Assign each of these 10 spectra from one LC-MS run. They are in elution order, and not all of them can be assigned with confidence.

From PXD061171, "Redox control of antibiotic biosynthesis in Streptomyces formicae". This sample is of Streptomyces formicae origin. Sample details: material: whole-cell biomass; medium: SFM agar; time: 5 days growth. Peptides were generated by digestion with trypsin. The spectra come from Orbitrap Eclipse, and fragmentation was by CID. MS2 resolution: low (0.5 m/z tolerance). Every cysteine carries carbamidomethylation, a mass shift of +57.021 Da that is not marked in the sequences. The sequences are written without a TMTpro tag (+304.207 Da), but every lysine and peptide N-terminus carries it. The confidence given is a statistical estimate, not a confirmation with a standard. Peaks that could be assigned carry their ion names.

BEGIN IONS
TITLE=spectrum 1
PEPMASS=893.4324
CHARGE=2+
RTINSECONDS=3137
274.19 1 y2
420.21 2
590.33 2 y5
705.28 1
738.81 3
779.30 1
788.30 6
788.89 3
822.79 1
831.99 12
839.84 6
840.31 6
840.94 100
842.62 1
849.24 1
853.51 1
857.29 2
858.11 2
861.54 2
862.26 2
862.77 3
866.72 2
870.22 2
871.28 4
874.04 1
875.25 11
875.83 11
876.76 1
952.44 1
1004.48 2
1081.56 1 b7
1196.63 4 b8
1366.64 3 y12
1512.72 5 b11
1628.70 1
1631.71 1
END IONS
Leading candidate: DAYQGIEDNSDVR
P(correct): 0.90
Other candidates: none
Chemical formula: C68[13C]7H117N19[15N]2O29
Bond coverage: 4 of 12
Neutral mass: 1784.850 Da

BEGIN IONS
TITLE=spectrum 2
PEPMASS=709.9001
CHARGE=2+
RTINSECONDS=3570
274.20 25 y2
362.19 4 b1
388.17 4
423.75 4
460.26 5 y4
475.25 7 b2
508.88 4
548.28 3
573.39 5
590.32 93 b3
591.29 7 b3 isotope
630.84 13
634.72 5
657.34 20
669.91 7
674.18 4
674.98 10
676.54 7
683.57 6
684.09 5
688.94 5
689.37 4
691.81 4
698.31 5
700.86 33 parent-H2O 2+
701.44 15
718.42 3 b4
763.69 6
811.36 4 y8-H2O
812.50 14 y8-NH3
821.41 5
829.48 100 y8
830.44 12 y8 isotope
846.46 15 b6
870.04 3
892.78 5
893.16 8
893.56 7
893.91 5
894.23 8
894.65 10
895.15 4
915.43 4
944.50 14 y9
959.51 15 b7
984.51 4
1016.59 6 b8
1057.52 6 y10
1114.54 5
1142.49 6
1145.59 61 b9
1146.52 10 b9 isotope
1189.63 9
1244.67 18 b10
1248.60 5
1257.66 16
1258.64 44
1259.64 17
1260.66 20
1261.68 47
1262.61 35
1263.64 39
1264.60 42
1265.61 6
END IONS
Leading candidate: GLDQGALGEVR
P(correct): 0.99
Other candidates: none
Chemical formula: C54[13C]7H104N16[15N]2O20
Bond coverage: 9 of 10
Neutral mass: 1417.786 Da

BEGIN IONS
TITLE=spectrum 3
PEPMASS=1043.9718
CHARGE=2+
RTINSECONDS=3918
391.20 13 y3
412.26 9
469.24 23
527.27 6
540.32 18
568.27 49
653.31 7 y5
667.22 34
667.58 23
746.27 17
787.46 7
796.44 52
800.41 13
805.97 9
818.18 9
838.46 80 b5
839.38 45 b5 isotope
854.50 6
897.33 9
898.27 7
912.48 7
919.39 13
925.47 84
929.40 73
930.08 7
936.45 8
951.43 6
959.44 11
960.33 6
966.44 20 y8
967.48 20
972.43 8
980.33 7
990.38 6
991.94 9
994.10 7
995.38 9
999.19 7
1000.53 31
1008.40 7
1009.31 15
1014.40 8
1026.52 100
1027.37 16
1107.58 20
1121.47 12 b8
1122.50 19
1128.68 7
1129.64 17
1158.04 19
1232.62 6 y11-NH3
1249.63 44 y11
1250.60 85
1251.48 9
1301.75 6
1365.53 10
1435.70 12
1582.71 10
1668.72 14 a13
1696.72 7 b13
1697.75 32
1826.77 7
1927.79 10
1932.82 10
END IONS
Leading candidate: DSSEDPADLAEFDESR
P(correct): 0.90
Other candidates: none
Chemical formula: C80[13C]7H132N20[15N]2O37
Bond coverage: 4 of 15
Neutral mass: 2085.929 Da

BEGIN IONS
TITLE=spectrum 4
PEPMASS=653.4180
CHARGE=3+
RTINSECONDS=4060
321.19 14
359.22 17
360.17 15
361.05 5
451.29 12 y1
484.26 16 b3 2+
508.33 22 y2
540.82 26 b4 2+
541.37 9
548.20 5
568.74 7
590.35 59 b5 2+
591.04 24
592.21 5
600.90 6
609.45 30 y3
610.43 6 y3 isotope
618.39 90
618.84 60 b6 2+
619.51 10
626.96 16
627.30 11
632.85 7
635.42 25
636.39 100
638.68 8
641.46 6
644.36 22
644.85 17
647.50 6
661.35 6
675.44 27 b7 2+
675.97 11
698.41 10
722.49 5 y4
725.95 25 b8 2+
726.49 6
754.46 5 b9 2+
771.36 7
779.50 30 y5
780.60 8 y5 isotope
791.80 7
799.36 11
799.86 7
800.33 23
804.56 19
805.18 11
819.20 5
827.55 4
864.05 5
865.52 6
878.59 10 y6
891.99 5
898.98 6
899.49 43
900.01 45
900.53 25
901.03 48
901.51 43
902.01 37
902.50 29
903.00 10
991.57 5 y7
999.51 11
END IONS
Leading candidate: TKELVGLTGK
P(correct): 0.99
Other candidates: none
Chemical formula: C70[13C]21H159N15[15N]6O24
Bond coverage: 7 of 9
Neutral mass: 1957.232 Da

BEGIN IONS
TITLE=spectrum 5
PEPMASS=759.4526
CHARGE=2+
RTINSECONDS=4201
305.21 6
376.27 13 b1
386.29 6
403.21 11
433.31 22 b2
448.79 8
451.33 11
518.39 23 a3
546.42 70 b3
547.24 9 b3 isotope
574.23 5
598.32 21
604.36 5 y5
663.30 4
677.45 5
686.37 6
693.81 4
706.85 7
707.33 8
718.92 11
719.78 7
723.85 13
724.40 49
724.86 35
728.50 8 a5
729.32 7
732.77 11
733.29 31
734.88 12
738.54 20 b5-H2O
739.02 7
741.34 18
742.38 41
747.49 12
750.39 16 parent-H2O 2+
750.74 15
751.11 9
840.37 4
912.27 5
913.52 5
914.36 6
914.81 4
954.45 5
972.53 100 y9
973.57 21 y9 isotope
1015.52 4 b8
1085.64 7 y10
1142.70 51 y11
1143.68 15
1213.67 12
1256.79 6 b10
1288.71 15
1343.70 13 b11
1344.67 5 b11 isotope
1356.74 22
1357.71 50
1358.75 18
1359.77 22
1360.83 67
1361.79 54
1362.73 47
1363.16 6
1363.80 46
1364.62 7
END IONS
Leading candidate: AGLPLSATQLSR
P(correct): 0.65
Other candidates: AGLPISATQLSR - 0.30
Neutral mass: 1516.891 Da

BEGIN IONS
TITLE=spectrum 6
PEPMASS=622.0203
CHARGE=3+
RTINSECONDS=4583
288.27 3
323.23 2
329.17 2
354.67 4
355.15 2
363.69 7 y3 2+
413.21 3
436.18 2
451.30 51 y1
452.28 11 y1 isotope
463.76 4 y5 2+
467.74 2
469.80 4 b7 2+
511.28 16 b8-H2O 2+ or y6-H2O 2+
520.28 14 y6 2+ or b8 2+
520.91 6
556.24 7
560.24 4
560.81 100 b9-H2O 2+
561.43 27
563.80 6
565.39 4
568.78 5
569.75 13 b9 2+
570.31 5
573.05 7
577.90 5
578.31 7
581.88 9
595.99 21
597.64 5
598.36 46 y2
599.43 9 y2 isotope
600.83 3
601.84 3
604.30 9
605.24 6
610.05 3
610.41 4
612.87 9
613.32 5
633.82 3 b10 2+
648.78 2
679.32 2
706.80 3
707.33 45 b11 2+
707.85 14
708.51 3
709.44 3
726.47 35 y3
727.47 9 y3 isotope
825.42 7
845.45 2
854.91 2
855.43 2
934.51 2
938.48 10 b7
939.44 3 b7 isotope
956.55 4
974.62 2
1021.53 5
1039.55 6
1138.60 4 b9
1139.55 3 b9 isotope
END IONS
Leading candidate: AGGDYGLTVQFK
P(correct): 0.99
Other candidates: none
Chemical formula: C73[13C]14H136N16[15N]4O24
Bond coverage: 4 of 11
Neutral mass: 1863.039 Da

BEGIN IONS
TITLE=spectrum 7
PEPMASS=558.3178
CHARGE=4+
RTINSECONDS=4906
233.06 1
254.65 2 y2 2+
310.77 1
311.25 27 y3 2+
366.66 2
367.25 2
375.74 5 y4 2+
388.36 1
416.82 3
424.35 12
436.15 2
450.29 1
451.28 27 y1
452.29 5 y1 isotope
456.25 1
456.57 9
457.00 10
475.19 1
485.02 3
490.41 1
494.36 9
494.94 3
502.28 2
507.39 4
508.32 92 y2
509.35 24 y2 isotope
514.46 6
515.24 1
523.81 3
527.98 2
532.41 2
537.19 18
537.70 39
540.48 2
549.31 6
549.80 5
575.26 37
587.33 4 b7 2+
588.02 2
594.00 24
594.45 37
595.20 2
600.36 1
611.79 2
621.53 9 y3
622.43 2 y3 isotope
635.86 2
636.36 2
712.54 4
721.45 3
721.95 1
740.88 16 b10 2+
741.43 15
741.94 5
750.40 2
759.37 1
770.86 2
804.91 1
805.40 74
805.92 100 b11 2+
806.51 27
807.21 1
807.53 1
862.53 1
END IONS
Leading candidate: VWPHADYPPIEIGK
P(correct): 0.99
Other candidates: none
Chemical formula: C94[13C]14H162N20[15N]4O26
Bond coverage: 5 of 13
Neutral mass: 2229.242 Da

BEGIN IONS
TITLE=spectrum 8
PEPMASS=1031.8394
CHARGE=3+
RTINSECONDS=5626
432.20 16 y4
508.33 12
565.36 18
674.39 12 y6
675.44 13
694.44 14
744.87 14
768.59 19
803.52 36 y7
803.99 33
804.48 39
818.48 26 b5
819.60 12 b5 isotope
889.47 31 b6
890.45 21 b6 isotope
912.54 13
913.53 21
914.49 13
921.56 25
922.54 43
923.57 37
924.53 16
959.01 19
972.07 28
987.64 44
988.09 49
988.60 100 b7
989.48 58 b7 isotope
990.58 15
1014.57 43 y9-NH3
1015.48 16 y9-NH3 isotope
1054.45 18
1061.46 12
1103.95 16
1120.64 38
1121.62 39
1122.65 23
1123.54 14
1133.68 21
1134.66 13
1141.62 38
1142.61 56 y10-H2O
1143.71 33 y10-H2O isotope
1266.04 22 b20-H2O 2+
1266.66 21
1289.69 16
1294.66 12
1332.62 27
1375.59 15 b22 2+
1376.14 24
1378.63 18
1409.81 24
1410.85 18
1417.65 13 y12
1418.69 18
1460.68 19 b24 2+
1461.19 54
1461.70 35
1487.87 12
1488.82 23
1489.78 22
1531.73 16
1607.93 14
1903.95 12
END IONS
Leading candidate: VDGELAVGCDGWLEQEEVEELSGIR
P(correct): 0.90
Other candidates: none
Chemical formula: C126[13C]7H210N32[15N]2O48S
Bond coverage: 9 of 24
Neutral mass: 3092.496 Da

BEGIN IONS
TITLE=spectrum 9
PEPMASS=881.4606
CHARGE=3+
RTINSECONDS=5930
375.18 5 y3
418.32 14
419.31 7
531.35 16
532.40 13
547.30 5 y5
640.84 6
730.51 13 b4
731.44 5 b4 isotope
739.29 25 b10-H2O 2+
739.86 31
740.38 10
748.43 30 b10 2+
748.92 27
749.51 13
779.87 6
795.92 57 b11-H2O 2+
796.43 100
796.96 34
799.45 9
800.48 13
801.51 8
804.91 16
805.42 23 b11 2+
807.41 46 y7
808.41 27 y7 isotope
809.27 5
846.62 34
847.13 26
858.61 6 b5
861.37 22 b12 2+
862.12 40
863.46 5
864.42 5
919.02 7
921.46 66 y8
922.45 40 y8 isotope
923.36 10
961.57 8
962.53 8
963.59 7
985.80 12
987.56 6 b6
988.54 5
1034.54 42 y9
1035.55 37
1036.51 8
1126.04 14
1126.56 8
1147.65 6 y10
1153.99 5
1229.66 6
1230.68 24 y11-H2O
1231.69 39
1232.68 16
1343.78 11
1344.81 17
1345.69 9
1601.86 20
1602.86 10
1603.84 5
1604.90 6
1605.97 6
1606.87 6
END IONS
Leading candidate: AQLIQEYEDTLLNPYTAAER
P(correct): 0.90
Other candidates: none
Chemical formula: C111[13C]7H185N27[15N]2O39
Bond coverage: 9 of 19
Neutral mass: 2641.360 Da

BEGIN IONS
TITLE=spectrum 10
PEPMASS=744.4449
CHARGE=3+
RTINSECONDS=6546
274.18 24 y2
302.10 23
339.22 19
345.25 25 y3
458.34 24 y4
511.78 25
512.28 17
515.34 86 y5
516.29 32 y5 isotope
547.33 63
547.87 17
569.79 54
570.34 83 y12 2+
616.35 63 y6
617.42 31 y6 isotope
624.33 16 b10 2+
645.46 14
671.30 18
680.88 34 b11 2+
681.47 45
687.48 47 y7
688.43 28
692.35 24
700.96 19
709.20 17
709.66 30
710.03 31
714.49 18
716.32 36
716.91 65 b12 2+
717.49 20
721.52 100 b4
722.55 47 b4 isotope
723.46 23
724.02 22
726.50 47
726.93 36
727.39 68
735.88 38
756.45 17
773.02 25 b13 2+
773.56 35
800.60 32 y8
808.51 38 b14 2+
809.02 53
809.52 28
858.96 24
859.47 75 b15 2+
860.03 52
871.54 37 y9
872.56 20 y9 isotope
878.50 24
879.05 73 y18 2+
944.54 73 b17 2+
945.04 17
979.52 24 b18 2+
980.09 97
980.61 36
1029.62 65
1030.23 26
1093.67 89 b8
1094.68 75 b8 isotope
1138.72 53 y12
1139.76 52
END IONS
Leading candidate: VAFVPFGAPGLALATGLAVR
P(correct): 0.99
Other candidates: none
Chemical formula: C100[13C]7H172N24[15N]2O25
Bond coverage: 12 of 19
Neutral mass: 2230.313 Da